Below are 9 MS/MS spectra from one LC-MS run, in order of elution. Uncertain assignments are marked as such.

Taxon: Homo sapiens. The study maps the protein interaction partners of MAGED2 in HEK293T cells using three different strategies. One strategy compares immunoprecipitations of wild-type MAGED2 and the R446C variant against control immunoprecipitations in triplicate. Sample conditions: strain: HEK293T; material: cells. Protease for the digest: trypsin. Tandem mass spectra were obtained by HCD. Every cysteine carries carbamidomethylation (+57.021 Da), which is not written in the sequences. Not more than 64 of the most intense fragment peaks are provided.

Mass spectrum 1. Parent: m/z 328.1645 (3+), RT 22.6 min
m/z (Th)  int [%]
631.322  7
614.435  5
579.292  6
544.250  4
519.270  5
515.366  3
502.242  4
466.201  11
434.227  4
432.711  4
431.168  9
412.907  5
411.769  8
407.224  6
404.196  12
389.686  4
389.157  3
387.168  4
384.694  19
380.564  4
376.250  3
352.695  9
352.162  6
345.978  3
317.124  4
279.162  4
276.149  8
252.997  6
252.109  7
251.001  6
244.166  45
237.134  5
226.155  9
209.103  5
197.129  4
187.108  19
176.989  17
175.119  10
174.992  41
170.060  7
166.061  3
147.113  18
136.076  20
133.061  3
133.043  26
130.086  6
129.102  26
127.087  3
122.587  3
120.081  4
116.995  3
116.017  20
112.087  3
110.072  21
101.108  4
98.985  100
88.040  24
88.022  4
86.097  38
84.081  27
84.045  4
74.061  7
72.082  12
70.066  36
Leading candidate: DVHNLCPK (99%)
Modified residues: only the fixed ones
Chemical formula: C41H67N13O13S
Theoretical neutral mass: 981.4702 Da
Share of listed intensity explained: 51%
Cleavages seen: 7 of 7
Stretches of unproven order: none
Interpreted peaks:
P immonium	70.07
V immonium	72.08
y1 2+	74.06
K-NH3 immonium	84.08
L/I immonium	86.10
a1	88.04
K immonium	101.11
H immonium	110.07
y2 2+	122.59
y1-H2O	129.10
y1-NH3	130.09
C(cam) immonium	133.04
y1	147.11
a2	187.11
y2-H2O	226.16
y2	244.17
b3	352.16
y6 2+	384.69
y3-NH3	387.17
y3	404.20
y7 2+	434.23
b4	466.20
b5	579.29
y5	631.32

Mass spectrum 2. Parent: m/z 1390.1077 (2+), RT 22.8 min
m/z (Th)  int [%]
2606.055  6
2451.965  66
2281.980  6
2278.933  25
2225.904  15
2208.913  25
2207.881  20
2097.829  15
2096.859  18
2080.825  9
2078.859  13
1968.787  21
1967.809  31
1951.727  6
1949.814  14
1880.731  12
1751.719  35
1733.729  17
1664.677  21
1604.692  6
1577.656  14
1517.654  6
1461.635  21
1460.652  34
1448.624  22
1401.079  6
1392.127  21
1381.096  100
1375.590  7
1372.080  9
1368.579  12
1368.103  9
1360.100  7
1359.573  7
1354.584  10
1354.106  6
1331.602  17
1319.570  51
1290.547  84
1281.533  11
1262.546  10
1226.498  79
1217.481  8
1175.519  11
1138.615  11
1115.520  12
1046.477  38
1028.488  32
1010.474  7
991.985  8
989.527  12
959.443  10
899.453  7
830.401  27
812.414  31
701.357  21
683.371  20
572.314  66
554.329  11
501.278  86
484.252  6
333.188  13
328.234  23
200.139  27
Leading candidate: AKKPEEESESSEEGSESEEEAPAGTR (99%)
Modified residues: none
Chemical formula: C110H175N31O53
Theoretical neutral mass: 2778.1951 Da
Share of listed intensity explained: 83%
Cleavages seen: 21 of 25
Stretches of unproven order: P4-E5, P22-A23, G24-R26
Interpreted peaks:
b2	200.14
b3	328.23
y3	333.19
y5-NH3	484.25
y5	501.28
b5	554.33
y6	572.31
b6	683.37
y7	701.36
b7	812.41
y8	830.40
b8	899.45
y9	959.44
b9-H2O	1010.47
b9	1028.49
y10	1046.48
b10	1115.52
y11	1175.52
y23-H2O 2+	1217.48
y23 2+	1226.50
y12	1262.55
y24-H2O 2+	1281.53
y24 2+	1290.55
y13	1319.57
b12	1331.60
y25 2+	1354.58
parent-H2O 2+	1381.10
y14	1448.62
b13	1460.65
b14	1517.65
y15	1577.66
b15	1604.69
y16	1664.68
b16	1733.73
y17	1751.72
b18	1949.81
y19	1967.81
b19	2078.86
y20	2096.86
b20	2207.88
y21	2225.90
b21	2278.93
y23	2451.97

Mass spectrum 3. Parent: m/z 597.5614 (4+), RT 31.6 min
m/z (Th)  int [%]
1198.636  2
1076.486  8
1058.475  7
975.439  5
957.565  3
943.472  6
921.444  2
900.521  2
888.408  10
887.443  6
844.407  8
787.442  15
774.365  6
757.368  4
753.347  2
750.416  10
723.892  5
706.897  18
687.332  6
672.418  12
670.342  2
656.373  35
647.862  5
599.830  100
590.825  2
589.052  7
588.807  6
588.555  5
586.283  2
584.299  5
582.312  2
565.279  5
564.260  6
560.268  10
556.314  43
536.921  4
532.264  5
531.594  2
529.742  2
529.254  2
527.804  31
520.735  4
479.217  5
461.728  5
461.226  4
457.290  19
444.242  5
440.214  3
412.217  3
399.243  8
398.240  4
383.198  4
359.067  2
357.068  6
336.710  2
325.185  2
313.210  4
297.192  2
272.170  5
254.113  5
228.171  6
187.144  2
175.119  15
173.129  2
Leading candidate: VKEGN[+0.9840]GTSNSTLSGPGLDSKPGKR (99%)
Modified residues: deamidation on N5
Chemical formula: C98H167N31O38
Theoretical neutral mass: 2386.2088 Da
Share of listed intensity explained: 69%
Cleavages seen: 15 of 23
Stretches of unproven order: V1-K2, E3-G6, P15-G16, S19-K20, P21-K23
Interpreted peaks:
y1	175.12
b2	228.17
GPGL internal	325.19
y6 2+	336.71
LDSK internal	444.24
y4	457.29
b10-H2O 2+	479.22
y10 2+	527.80
b11-H2O 2+	529.74
y11 2+	556.31
b6	586.28
y12-H2O 2+	590.83
y12 2+	599.83
y13-NH3 2+	647.86
y13 2+	656.37
y6	672.42
b7	687.33
y14 2+	706.90
y15 2+	750.42
b8	774.37
y7	787.44
b9	888.41
y8	900.52
b10	975.44
b11-H2O	1058.48
b11	1076.49

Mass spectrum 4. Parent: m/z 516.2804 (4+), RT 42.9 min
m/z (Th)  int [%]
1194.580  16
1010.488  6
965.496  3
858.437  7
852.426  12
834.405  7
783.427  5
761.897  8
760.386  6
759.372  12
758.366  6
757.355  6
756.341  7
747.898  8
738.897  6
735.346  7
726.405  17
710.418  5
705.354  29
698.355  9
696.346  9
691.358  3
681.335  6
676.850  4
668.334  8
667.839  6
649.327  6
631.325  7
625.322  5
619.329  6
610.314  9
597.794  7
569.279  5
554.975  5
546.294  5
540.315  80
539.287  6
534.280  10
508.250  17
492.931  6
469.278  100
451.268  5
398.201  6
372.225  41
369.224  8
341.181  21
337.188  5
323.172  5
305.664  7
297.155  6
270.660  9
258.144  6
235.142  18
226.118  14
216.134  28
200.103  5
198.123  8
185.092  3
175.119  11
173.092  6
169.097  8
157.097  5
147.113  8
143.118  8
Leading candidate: SKPSPQKDQALGDGIAPPQK (99%)
Modified residues: none
Chemical formula: C89H148N26O30
Theoretical neutral mass: 2061.0855 Da
Share of listed intensity explained: 61%
Cleavages seen: 13 of 19
Stretches of unproven order: S1-K2, K7-A10, L11-G12, P18-Q19
Interpreted peaks:
y1	147.11
b3 2+	157.10
AP internal	169.10
PS internal	185.09
b2-H2O	198.12
QA internal	200.10
b2	216.13
PQ internal	226.12
y4 2+	235.14
y2-NH3	258.14
y5 2+	270.66
PPQ internal	323.17
y3	372.23
y4-H2O	451.27
y4	469.28
b10 2+	534.28
y5	540.32
y16 3+	554.98
b12 2+	619.33
b6	625.32
b13-H2O 2+	667.84
b13-NH3 2+	668.33
b13 2+	676.85
b14-H2O 2+	696.35
b14 2+	705.35
y7	710.42
b15 2+	761.90
y15 2+	783.43

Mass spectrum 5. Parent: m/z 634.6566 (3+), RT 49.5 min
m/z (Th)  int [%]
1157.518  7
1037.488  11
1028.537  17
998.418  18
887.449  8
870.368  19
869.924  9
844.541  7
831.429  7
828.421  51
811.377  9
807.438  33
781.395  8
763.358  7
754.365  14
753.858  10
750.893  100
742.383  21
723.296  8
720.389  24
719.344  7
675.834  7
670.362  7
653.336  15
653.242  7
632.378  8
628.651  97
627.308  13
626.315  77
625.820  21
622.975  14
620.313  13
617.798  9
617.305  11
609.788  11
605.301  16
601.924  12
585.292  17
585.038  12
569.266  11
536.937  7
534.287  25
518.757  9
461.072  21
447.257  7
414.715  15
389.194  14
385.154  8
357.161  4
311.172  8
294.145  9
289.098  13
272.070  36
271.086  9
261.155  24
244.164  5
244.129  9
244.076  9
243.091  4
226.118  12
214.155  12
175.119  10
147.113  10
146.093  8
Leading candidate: QCLPLRGNDQSVSSVNK (99%)
Modified residues: only the fixed ones
Chemical formula: C77H132N26O28S
Theoretical neutral mass: 1900.9425 Da
Share of listed intensity explained: 46%
Cleavages seen: 8 of 16
Stretches of unproven order: P4-Q10, S11-V12, S14-V15
Interpreted peaks:
y1	147.11
y2-NH3	244.13
y2	261.16
b2-H2O	271.09
b2-NH3	272.07
b2	289.10
b3-NH3	385.15
y4	447.26
b9-H2O 2+	518.76
y5	534.29
parent-H2O 3+	628.65
PLRGND internal	653.34
b12-H2O 2+	675.83
b13-H2O 2+	719.34
y7	720.39
y14-NH3 2+	742.38
y14 2+	750.89
b14-NH3 2+	763.36
y15 2+	807.44
y8-NH3	831.43
y16 2+	887.45
b9-NH3	1037.49

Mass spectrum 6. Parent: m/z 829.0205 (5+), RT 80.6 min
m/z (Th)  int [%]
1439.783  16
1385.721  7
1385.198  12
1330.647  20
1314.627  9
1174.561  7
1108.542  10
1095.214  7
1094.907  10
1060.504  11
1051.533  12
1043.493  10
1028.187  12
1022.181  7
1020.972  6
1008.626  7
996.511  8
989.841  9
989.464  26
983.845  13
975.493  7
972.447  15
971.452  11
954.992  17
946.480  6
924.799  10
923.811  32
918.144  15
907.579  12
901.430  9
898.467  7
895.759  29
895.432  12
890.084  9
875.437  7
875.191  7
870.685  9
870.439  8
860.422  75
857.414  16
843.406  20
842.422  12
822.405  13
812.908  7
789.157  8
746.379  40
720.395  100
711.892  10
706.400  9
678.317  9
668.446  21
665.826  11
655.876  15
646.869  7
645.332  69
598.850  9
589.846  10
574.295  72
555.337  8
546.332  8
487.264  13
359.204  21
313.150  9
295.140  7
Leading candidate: KKLNLAPAATTSNEPSGNNPPTHLSLDPTNAENTASQSPR (90%)
Modified residues: none
Chemical formula: C173H282N54O64
Theoretical neutral mass: 4140.0472 Da
Share of listed intensity explained: 67%
Cleavages seen: 18 of 39
Stretches of unproven order: K1-A6, P7-A9, P15-N19, P20-D27, P28-T29, S38-R40
Interpreted peaks:
PTN-H2O internal	295.14
PTN internal	313.15
y3	359.20
y4	487.26
b11-H2O 2+	546.33
b11 2+	555.34
y5	574.30
b12-H2O 2+	589.85
b12 2+	598.85
y6	645.33
b13-H2O 2+	646.87
b13 2+	655.88
b6	668.45
y13-NH3 2+	678.32
b14 2+	720.40
y7	746.38
y8	860.42
y26 3+	901.43
b9	907.58
b27 3+	923.81
b19-NH3 2+	946.48
b19 2+	954.99
y9-H2O	971.45
y9-NH3	972.45
y9	989.46
b29 3+	989.84
b10	1008.63
b31 3+	1051.53
y10	1060.50
y21-NH3 2+	1108.54
b27 2+	1385.20
b14	1439.78

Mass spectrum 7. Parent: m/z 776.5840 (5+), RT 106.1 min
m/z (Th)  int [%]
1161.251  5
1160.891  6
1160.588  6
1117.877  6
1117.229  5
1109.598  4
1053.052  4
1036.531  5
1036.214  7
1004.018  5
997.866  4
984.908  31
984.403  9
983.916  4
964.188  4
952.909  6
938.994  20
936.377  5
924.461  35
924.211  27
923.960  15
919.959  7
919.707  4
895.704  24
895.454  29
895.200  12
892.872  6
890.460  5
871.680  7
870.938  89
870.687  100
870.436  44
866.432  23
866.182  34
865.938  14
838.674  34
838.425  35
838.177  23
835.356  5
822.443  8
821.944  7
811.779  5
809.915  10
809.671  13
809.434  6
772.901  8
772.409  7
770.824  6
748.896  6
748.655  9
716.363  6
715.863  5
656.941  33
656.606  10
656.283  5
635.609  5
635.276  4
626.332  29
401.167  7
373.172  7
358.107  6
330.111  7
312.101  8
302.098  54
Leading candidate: DADVEDEDTEEAKTLIVEPHVIPNRGPYPYNQPK (90%)
Modified residues: none
Chemical formula: C170H260N44O60
Theoretical neutral mass: 3877.8646 Da
Share of listed intensity explained: 17%
Cleavages seen: 9 of 33
Stretches of unproven order: D1-D3, D6-L15, V17-E18, P19-H20, P23-K34
Interpreted peaks:
b3	302.10
a4	373.17
b4	401.17
y16 3+	626.33
y12 2+	715.86
y31 5+	716.36
y13 2+	772.41
y14 2+	821.94
y14 2+ M+1	822.44
y16 2+	938.99
y18 2+	1053.05
y19 2+	1109.60
y29 3+	1117.23

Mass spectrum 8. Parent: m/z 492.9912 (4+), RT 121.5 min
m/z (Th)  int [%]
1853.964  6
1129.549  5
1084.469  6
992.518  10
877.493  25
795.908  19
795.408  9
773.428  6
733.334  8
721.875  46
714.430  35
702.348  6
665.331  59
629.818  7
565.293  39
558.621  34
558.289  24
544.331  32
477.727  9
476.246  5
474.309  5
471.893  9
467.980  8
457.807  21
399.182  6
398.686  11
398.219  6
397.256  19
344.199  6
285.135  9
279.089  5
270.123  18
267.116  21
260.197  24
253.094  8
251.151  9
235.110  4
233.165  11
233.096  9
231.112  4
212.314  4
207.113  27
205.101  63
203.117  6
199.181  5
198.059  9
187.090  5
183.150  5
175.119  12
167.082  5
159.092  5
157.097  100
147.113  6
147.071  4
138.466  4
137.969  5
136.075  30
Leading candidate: TMM[+15.9949]FLAEHDYGLFHLK (95%)
Modified residues: oxidation on M3
Chemical formula: C91H133N21O24S2
Theoretical neutral mass: 1967.9274 Da
Share of listed intensity explained: 46%
Cleavages seen: 12 of 15
Stretches of unproven order: T1-M2, G11-F13
Interpreted peaks:
Y immonium	136.08
y1	147.11
a2	205.10
b2	233.10
HL internal	251.15
HD internal	253.09
y2	260.20
FH internal	285.14
y3	397.26
LFH internal	398.22
y9 2+	565.29
y10 2+	629.82
y11 2+	665.33
y6	714.43
y12 2+	721.88
y13 2+	795.41
y7	877.49
y8	992.52

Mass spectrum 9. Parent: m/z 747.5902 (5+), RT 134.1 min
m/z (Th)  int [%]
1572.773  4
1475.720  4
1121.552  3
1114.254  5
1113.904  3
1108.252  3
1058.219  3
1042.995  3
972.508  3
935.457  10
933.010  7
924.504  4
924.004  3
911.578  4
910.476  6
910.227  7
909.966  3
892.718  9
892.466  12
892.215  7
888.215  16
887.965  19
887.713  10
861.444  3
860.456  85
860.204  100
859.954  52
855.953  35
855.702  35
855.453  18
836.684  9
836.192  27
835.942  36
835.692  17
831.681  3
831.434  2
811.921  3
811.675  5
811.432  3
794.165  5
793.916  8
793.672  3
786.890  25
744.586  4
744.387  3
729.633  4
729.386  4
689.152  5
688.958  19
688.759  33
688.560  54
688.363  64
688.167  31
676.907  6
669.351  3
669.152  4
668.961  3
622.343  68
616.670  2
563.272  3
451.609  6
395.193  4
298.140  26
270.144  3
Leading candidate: PAEPPAWAGGARPGPGVWDPNWDRREPLSLINVR (60%)
Interpreted peaks:
a3	270.14
b3	298.14
b4	395.19
y11 3+	451.61
b6	563.27
y15 3+	622.34
y11 2+	676.91
y23 3+	910.48
y8	911.58
y15-H2O 2+	924.00
y15-NH3 2+	924.50
y15 2+	933.01
b19 2+	935.46
y30 3+	1113.90